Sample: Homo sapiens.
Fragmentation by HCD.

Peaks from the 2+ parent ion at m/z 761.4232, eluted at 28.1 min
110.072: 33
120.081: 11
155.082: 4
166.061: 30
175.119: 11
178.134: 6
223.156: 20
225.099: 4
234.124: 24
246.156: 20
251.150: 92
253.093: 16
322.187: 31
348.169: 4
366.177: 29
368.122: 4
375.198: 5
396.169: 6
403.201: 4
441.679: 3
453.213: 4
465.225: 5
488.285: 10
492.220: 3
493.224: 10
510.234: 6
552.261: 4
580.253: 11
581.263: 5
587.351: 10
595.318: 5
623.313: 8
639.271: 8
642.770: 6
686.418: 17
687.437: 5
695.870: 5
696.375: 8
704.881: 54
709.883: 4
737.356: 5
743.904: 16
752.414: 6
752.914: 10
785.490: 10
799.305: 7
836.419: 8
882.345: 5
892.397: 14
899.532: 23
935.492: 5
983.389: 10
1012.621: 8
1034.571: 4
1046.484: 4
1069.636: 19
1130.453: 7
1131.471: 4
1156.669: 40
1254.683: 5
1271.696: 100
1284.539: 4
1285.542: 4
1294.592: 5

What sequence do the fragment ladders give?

Taking the precursor at m/z 761.4232 with its charge of 2+, we get a neutral mass of 1520.832 Da.

y ladder (C-terminus first), start = water + proton (19.018):
y1 175.119: +156.101 = R
y2 246.156: +71.037 = A
y3 375.198: +129.042 = E
y4 488.285: +113.087 = L/I
y5 587.351: +99.066 = V
y6 686.418: +99.067 = V
y7 785.490: +99.072 = V
y8 899.532: +114.042 = N
y9 1012.621: +113.089 = L/I
y10 1069.636: +57.015 = G
y11 1156.669: +87.033 = S
y12 1271.696: +115.027 = D
From the end of the y ladder to the whole peptide (MH+): 250.14 = a gap that fits H + L/I (order open)

b series, read from the N-terminus, beginning at a proton (1.007):
b2 251.150: +250.143 = a gap that fits H + L/I (order open)
b3 366.177: +115.027 = D
b4 453.213: +87.036 = S
b5 510.234: +57.021 = G
b6 623.313: +113.079 = L/I
b7 737.356: +114.043 = N
b8 836.419: +99.063 = V
b9 935.492: +99.073 = V
b10 1034.571: +99.079 = V

Result: [gap 250.143]DSGLNVVVLEAR, incomplete where a mass is shown. Read L as L or I.

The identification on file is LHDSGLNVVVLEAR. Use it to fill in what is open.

LH weighs 250.143, for the gap of 250.143.
Its calculated mass is 1520.831 Da, and the precursor gives 1520.832.

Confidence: very strong
Assignments: [(110.072, "immonium H"), (175.119, "y1"), (223.156, "a2"), (225.099, "int HD-CO"), (246.156, "y2"), (251.150, "b2"), (253.093, "int HD"), (348.169, "b3-H2O"), (366.177, "b3"), (375.198, "y3"), (453.213, "b4"), (488.285, "y4"), (492.220, "b5-H2O"), (510.234, "b5"), (587.351, "y5"), (595.318, "a6"), (623.313, "b6"), (686.418, "y6"), (695.870, "y13-H2O^2"), (696.375, "y13-NH3^2"), (704.881, "y13^2"), (737.356, "b7"), (752.414, "precursor-H2O^2"), (752.914, "precursor-NH3^2"), (785.490, "y7"), (836.419, "b8"), (899.532, "y8"), (935.492, "b9"), (1012.621, "y9"), (1034.571, "b10"), (1069.636, "y10"), (1156.669, "y11"), (1254.683, "y12-NH3"), (1271.696, "y12")]